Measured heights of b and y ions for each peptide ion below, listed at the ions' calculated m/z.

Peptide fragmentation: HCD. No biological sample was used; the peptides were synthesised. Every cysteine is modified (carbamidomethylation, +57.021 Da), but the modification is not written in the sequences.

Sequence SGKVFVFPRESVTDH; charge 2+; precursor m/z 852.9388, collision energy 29
1333.654; 999 <y11>
372.224; 909 <b4>
156.077; 729 <y1>
1087.517; 709 <y9>
940.448; 519 <y8>
1186.585; 500 <y10>
1549.801; 460 <b14>
519.293; 420 <b5>
273.156; 410 <b3>
618.361; 310 <b6>
1432.722; 310 <y12>
271.104; 240 <y2>
775.404; 180 <b14^2>
372.151; 160 <y3>
765.429; 150 <b7>
716.865; 140 <y12^2>
780.912; 110 <y13^2>
667.330; 90 <y11^2>
1434.774; 90 <b13>
558.252; 40 <y5>
843.396; 40 <y7>
1147.626; 40 <b10>
1234.658; 40 <b11>
687.294; 30 <y6>
809.423; 30 <y14^2>
145.061; 20 <b2>
471.220; 20 <y4>
1018.583; 20 <b9>
544.262; 10 <y9^2>
717.891; 10 <b13^2>

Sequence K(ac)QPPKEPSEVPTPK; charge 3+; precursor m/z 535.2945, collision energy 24
653.356; 999 <y12^2>
299.171; 220 <b2>
427.735; 90 <y8^2>
854.462; 40 <y8>
244.166; 30 <y2>
604.830; 30 <y11^2>
750.414; 30 <b6>
375.711; 20 <b6^2>
442.266; 20 <y4>
541.334; 10 <y5>
581.809; 10 <b10^2>
757.409; 10 <y7>

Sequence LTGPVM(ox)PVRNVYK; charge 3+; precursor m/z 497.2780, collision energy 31
638.348; 999 <y11^2>
688.871; 470 <y12^2>
609.837; 290 <y10^2>
875.510; 290 <y7>
215.139; 280 <b2>
310.176; 190 <y2>
147.113; 170 <y1>
511.776; 160 <y8^2>
561.310; 90 <y9^2>
438.259; 70 <y7^2>
1022.545; 70 <y8>
679.389; 30 <y5>
409.245; 20 <y3>
523.287; 20 <y4>
672.361; 20 <b12^2>
967.539; 20 <b9>
1121.614; 20 <y9>

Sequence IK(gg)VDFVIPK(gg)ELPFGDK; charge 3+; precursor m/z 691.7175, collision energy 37
572.803; 999 <y9^2>
563.282; 849 <y5>
1144.600; 529 <y9>
816.461; 420 <b6>
717.393; 400 <b5>
319.161; 280 <y3>
805.409; 270 <y7>
676.366; 230 <y6>
147.113; 180 <y1>
1047.547; 170 <y8>
356.229; 120 <b2>
262.140; 100 <y2>
466.230; 90 <y4>
570.325; 90 <b4>
929.545; 90 <b7>
455.298; 80 <b3>
699.393; 40 <b10^2>